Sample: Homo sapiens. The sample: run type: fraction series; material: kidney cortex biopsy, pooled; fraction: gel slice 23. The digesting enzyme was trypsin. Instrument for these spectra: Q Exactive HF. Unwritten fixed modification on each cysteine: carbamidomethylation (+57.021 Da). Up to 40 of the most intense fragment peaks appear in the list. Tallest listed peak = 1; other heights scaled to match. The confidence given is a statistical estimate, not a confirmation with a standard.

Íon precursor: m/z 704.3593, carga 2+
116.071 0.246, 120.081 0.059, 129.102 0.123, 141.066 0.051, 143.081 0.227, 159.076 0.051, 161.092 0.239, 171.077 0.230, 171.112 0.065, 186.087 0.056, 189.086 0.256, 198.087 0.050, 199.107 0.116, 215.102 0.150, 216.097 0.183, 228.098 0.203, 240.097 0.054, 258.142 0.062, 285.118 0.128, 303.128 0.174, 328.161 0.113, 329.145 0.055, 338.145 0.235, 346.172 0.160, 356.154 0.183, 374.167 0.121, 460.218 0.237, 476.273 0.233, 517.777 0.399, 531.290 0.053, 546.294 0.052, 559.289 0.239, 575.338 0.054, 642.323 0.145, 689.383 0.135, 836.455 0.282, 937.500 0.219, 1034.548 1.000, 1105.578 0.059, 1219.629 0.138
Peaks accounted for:
120.081,imm(F)
129.102,y1-18
141.066,internal-TG-18
159.076,internal-TG
161.092,a2
171.077,b2-18
171.112,internal-PT-28
186.087,internal-GGA
189.086,b2
198.087,internal-TGG-18
199.107,internal-PT
216.097,internal-TGG
228.098,b3-18
258.142,y2-18
285.118,b4-18
303.128,b4
346.172,a5
356.154,b5-18
374.167,b5
460.218,internal-PTFN
476.273,y4
517.777,y9^2
559.289,internal-PTFNV
575.338,y5
689.383,y6
836.455,y7
937.500,y8
1034.548,y9
1105.578,y10
1219.629,y12
Candidate: STGGAPTFNVTVT(fo)K (moderate, 75%); alternatively STGGAPTFNVT(fo)VTK (very weak, 15%)
Localization is not certain.
Organism: Homo sapiens; Neutral mass: 1406.704 Da